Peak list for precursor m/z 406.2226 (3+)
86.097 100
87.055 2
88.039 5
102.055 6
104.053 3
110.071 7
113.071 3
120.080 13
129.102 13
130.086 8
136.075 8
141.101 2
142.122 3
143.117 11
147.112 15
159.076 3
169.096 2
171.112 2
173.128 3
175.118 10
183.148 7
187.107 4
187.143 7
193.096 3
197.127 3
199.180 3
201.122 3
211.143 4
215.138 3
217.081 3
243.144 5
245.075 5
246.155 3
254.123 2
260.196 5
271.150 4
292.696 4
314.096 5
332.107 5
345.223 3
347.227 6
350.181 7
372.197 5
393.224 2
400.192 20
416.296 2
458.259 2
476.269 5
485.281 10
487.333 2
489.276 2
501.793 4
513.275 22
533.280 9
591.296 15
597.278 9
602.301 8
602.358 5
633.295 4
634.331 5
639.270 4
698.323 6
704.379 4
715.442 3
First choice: NREILDESLK [99%]
PTMs: none; Formula: C51H89N15O19; Monoisotopic mass: 1215.6459 Da; Precursor error: +0.0 ppm; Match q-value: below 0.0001; From protein: Programmed cell death 6-interacting protein (pdcd6ip, A0A671U1Q6); Residues: 446-455; Neutral mass: 1215.646 Da; Order taken from the database: N1-R2
Assignments: 147.11 is y1, 260.20 is y2, 347.23 is y3, 476.27 is y4, 591.30 is y5, 704.38 is y6, 271.15 is b2, 400.19 is b3, 513.28 is b4, 129.10 is y1-H2O, 130.09 is y1-NH3, 458.26 is y4-H2O, 254.12 is b2-NH3, 87.06 is a1, 372.20 is a3, 485.28 is a4, 173.13 is internal SL-CO, 201.12 is internal SL, 217.08 is internal ES, 245.08 is internal DE, 314.10 is internal DES-H2O, 332.11 is internal DES, 86.10 is immonium L/I, 88.04 is immonium D, 102.06 is immonium E

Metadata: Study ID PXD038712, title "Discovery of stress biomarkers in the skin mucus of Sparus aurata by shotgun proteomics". The sample derives from Sparus aurata. Conditions of this sample: material: skin mucus; treatment: repeated net-handling. Proteins were subjected to digestion with trypsin. Acquisition instrument: Q Exactive.